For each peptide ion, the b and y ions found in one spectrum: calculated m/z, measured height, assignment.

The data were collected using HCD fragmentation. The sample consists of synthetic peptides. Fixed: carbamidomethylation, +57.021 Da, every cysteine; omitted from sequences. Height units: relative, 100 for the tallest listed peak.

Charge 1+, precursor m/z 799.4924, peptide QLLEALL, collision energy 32
242.1499, 100 (b2)
245.1860, 21 (y2)
355.2340, 93 (b3)
484.2766, 44 (b4)
555.3137, 82 (b5)
668.3978, 21 (b6)

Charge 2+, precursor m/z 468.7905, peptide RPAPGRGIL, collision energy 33
132.1019, 18 (y1)
245.1860, 3 (y2)
254.1611, 7 (b2)
306.6950, 8 (y6++)
318.1904, 31 (b6++)
325.1983, 12 (b3)
346.7012, 13 (b7++)
390.7400, 18 (y8++)
403.2432, 21 (b8++)
479.2725, 10 (b5)
515.3300, 2 (y5)
612.3828, 35 (y6)
683.4199, 17 (y7)
780.4727, 100 (y8)

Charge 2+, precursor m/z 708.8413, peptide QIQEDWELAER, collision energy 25
175.1190, 11 (y1)
242.1499, 32 (b2)
304.1616, 15 (y2)
370.2085, 9 (b3)
375.1987, 36 (y3)
488.2827, 33 (y4)
499.2511, 4 (b4)
588.2700, 18 (y9++)
614.2780, 2 (b5)
617.3253, 39 (y5)
644.8120, 5 (y10++)
803.4046, 51 (y6)
918.4316, 62 (y7)
929.4000, 1 (b7)
1042.4840, 2 (b8)
1047.4741, 69 (y8)
1175.5327, 100 (y9)
1288.6168, 4 (y10)

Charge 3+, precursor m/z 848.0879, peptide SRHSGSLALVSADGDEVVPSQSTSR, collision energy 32
175.1190, 2 (y1)
244.1404, 2 (b2)
363.1881, 7 (b7++)
381.1993, 1 (b3)
381.6907, 14 (y7++)
398.7067, 26 (b8++)
431.2249, 2 (y8++)
450.2307, 4 (y4)
455.2487, 22 (b9++)
468.2314, 1 (b4)
504.7829, 8 (b10++)
525.2528, 1 (b5)
548.2989, 5 (b11++)
578.2892, 4 (y5)
583.8174, 1 (b12++)
612.2849, 2 (b6)
641.3309, 6 (b13++)
665.3213, 8 (y6)
669.8417, 2 (b14++)
725.3689, 6 (b7)
727.3552, 18 (b15++)
762.3741, 100 (y7)
791.8764, 29 (b16++)
796.4060, 19 (b8)
841.4106, 10 (b17++)
861.4424, 32 (y8)
890.9448, 3 (b18++)
909.4901, 20 (b9)
960.5109, 14 (y9)
1008.5585, 22 (b10)
1089.5535, 7 (y10)
1095.5906, 4 (b11)
1166.6277, 3 (b12)
1204.5804, 3 (y11)
1261.6019, 8 (y12)
1281.6545, 4 (b13)
1376.6288, 7 (y13)
1447.6659, 3 (y14)
1453.7030, 3 (b15)
1534.6980, 5 (y15)
1582.7456, 2 (b16)
1681.8140, 1 (b17)
1780.8824, 2 (b18)

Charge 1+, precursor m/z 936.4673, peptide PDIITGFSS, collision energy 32
193.0819, 3 (y2)
213.0870, 63 (b2)
326.1711, 100 (b3)
340.1503, 2 (y3)
439.2551, 17 (b4)
498.2195, 5 (y5)
540.3028, 7 (b5)
597.3243, 7 (b6)
611.3035, 3 (y6)
744.3926, 4 (b7)
831.4247, 2 (b8)